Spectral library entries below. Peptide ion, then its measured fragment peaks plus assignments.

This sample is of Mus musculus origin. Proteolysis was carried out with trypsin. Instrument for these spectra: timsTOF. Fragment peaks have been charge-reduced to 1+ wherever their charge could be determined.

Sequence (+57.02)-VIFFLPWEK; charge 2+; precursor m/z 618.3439
x=129.103 y=100 "a1+"; x=130.087 y=4 "y1-NH3+"; x=136.076 y=8; x=143.118 y=7;
x=147.113 y=5 "y1+"; x=152.057 y=15; x=159.092 y=5 "immonium W"; x=166.087 y=3;
x=171.114 y=4; x=173.129 y=5; x=183.149 y=4 "int. LP-CO"; x=186.088 y=3;
x=187.145 y=3; x=189.124 y=8; x=197.165 y=8; x=199.181 y=20;
x=200.140 y=9; x=201.124 y=4; x=211.144 y=3 "int. LP"; x=215.139 y=3;
x=221.128 y=4; x=225.160 y=3; x=227.176 y=46; x=228.134 y=15;
x=233.165 y=7 "int. IF-CO"; x=242.187 y=76 "a2+"; x=261.159 y=6 "int. IF"; x=270.181 y=17 "b2+";
x=276.156 y=6 "y2+"; x=279.169 y=7; x=284.140 y=9 "int. PW"; x=295.144 y=3 "int. FF";
x=302.152 y=5; x=318.182 y=3; x=327.203 y=16; x=340.260 y=24;
x=376.186 y=4; x=392.264 y=3; x=392.772 y=4; x=413.183 y=12 "int. PWE";
x=415.234 y=4; x=417.252 y=5 "b3+"; x=440.287 y=3; x=462.235 y=3 "y3+";
x=497.308 y=5; x=503.295 y=3; x=524.345 y=4; x=559.289 y=67 "y4+";
x=568.346 y=3; x=637.367 y=4; x=672.371 y=11 "y5+"; x=703.408 y=4;
x=705.351 y=4; x=769.422 y=5; x=774.449 y=7 "b6+"; x=783.539 y=10;
x=784.538 y=14; x=819.442 y=6 "y6+"; x=820.426 y=4; x=948.431 y=7;
x=966.509 y=47 "y7+"; x=968.615 y=3; x=969.623 y=4; x=1079.599 y=7 "y8+"
ID confidence: fairly confident

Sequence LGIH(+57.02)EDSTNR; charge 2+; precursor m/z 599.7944
x=84.045 y=5 "immonium E-H2O"; x=84.081 y=16; x=86.097 y=30 "immonium L/I"; x=87.056 y=3 "immonium N";
x=101.071 y=7; x=102.055 y=3 "immonium E"; x=110.072 y=9 "immonium H"; x=112.087 y=2 "immonium R-NH3";
x=120.081 y=4; x=128.107 y=2; x=129.066 y=2; x=129.102 y=32;
x=130.086 y=5; x=136.076 y=5; x=143.118 y=3 "a2+"; x=146.092 y=2;
x=147.113 y=8; x=152.057 y=2; x=155.118 y=2; x=158.092 y=2 "y1-NH3+";
x=166.062 y=2; x=167.093 y=16; x=171.113 y=2 "b2+"; x=173.128 y=8;
x=175.119 y=11 "y1+"; x=183.113 y=3; x=185.091 y=2; x=186.087 y=2;
x=186.123 y=3; x=201.124 y=5; x=202.082 y=3; x=204.134 y=2;
x=216.098 y=2; x=244.165 y=3; x=250.118 y=4; x=251.101 y=2;
x=261.103 y=2; x=269.161 y=3; x=301.129 y=5; x=450.282 y=4 "a4+";
x=477.243 y=9 "y4+"; x=478.281 y=5 "b4+"; x=485.359 y=14; x=592.268 y=10 "y5+";
x=607.322 y=3 "b5+"; x=721.311 y=16 "y6+"; x=722.328 y=4; x=796.360 y=4;
x=797.348 y=5; x=806.359 y=2; x=817.398 y=2; x=883.390 y=10;
x=898.381 y=3; x=915.391 y=66 "y7+"; x=965.400 y=3; x=999.440 y=6;
x=1012.528 y=3; x=1028.475 y=12 "y8+"; x=1076.483 y=3; x=1085.498 y=18 "y9+";
x=1163.510 y=3; x=1180.568 y=12; x=1198.585 y=100 "p+"; x=1285.617 y=4
ID confidence: fairly confident

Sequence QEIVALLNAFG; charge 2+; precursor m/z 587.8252
x=84.045 y=7 "immonium E-H2O"; x=84.082 y=4; x=86.097 y=98 "immonium L/I"; x=87.056 y=17 "immonium N";
x=101.072 y=4 "a1+"; x=102.056 y=6 "immonium E"; x=103.054 y=2; x=110.072 y=5;
x=112.051 y=2; x=120.081 y=100 "immonium F"; x=129.103 y=7; x=130.087 y=2;
x=132.102 y=7; x=136.063 y=2; x=136.076 y=10; x=143.118 y=4;
x=147.113 y=3; x=152.057 y=6; x=158.093 y=4 "int. NA-CO"; x=159.092 y=2;
x=166.087 y=4; x=173.129 y=2; x=175.119 y=2; x=185.129 y=2 "int. AL";
x=185.165 y=3 "int. IV-CO"; x=186.088 y=4 "int. NA"; x=191.118 y=5 "int. AF-CO"; x=199.181 y=4 "int. LL-CO";
x=200.140 y=3 "int. LN-CO"; x=201.124 y=6; x=213.160 y=2 "int. IV"; x=219.113 y=4 "int. AF";
x=223.108 y=22 "y2+"; x=226.119 y=2; x=227.176 y=3 "int. LL"; x=228.135 y=13 "int. LN";
x=229.119 y=2; x=229.156 y=2; x=245.128 y=2; x=258.109 y=6 "b2+";
x=284.198 y=3 "int. IVA"; x=299.171 y=3 "int. LNA"; x=301.142 y=16; x=309.205 y=9;
x=341.217 y=2 "int. LLN"; x=354.166 y=2 "b3-NH3+"; x=371.193 y=5 "b3+"; x=412.258 y=2 "int. ALLN";
x=452.249 y=2 "b4-H2O+"; x=453.236 y=4 "b4-NH3+"; x=483.296 y=3; x=523.294 y=2 "b5-H2O+";
x=524.274 y=7 "b5-NH3+"; x=541.298 y=9 "b5+"; x=555.313 y=2; x=560.305 y=2;
x=636.374 y=3 "b6-H2O+"; x=637.365 y=2; x=654.384 y=17 "b6+"; x=749.455 y=2 "b7-H2O+";
x=767.468 y=8 "b7+"; x=788.417 y=2; x=934.533 y=2 "b9-H2O+"; x=935.527 y=2 "b9-NH3+"
ID confidence: confident

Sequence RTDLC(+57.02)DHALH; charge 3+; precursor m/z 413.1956
x=86.097 y=55 "immonium L/I"; x=88.040 y=5 "immonium D"; x=101.072 y=20; x=102.055 y=8;
x=110.072 y=100 "immonium H"; x=112.087 y=4 "immonium R-NH3"; x=116.017 y=6; x=116.071 y=3;
x=120.081 y=40; x=126.055 y=7; x=129.103 y=33; x=130.087 y=12;
x=133.044 y=21 "immonium C(cam)"; x=136.076 y=16; x=141.066 y=3; x=143.082 y=14;
x=143.118 y=6; x=147.113 y=25; x=156.077 y=58 "y1+"; x=161.092 y=3;
x=171.077 y=10; x=173.129 y=3; x=175.119 y=4; x=186.088 y=6;
x=189.087 y=4; x=191.085 y=5; x=199.072 y=5; x=199.181 y=6;
x=201.123 y=4; x=207.113 y=11; x=209.103 y=5 "int. HA"; x=239.133 y=10 "y4++";
x=244.166 y=14; x=249.161 y=6; x=253.095 y=3 "int. DH"; x=258.145 y=17;
x=269.162 y=7 "y2+"; x=276.156 y=19; x=304.178 y=3; x=322.186 y=4 "y3-H2O+";
x=324.131 y=9 "int. DHA"; x=340.199 y=9 "y3+"; x=373.184 y=49 "b3+"; x=375.225 y=21;
x=398.243 y=3; x=405.177 y=5; x=437.212 y=4; x=477.255 y=7 "y4+";
x=486.270 y=16 "b4+"; x=522.297 y=6; x=549.286 y=6; x=570.363 y=2;
x=592.287 y=3 "y5+"; x=609.326 y=9; x=646.296 y=4 "b5+"; x=689.342 y=3;
x=698.416 y=3; x=761.325 y=21 "b6+"; x=870.390 y=20 "a7+"; x=880.367 y=3;
x=898.386 y=26 "b7+"; x=928.493 y=3; x=969.422 y=6 "b8+"; x=1237.574 y=13 "p+"
ID confidence: confident

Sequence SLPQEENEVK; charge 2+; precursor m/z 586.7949
x=84.045 y=13 "immonium E-H2O"; x=84.081 y=58 "immonium K-NH3"; x=86.097 y=47 "immonium L/I"; x=87.056 y=6 "immonium N";
x=101.071 y=14 "immonium Q"; x=102.055 y=10 "immonium E"; x=110.072 y=18; x=115.087 y=8;
x=120.081 y=11; x=129.102 y=71 "y1-H2O+"; x=130.065 y=10; x=130.086 y=14 "y1-NH3+";
x=136.076 y=10; x=141.066 y=4; x=141.102 y=8; x=143.118 y=10;
x=145.097 y=4; x=147.113 y=30 "y1+"; x=155.082 y=4; x=169.097 y=13;
x=173.093 y=5; x=173.129 y=59 "a2+"; x=175.119 y=9; x=183.113 y=4 "b2-H2O+";
x=185.093 y=5; x=186.124 y=7; x=187.108 y=4; x=197.129 y=6;
x=198.123 y=6; x=199.108 y=5; x=200.139 y=5; x=201.124 y=21 "b2+";
x=204.134 y=5; x=214.119 y=13; x=215.139 y=9; x=226.119 y=22;
x=228.134 y=4; x=244.129 y=4; x=246.181 y=11 "y2+"; x=254.148 y=4;
x=256.127 y=5; x=258.145 y=5; x=260.197 y=12; x=287.135 y=4;
x=301.140 y=6; x=316.187 y=5; x=327.203 y=18; x=328.183 y=8;
x=355.161 y=5 "int. PQE"; x=387.187 y=13; x=440.212 y=6; x=458.224 y=26;
x=508.243 y=6; x=511.291 y=5; x=528.316 y=4; x=536.275 y=4;
x=568.312 y=6; x=727.286 y=8 "int. PQEENE"; x=747.353 y=20 "y6+"; x=858.388 y=5 "y7-NH3+";
x=875.408 y=11 "y7+"; x=955.440 y=13 "y8-NH3+"; x=972.464 y=100 "y8+"; x=1260.640 y=4
ID confidence: confident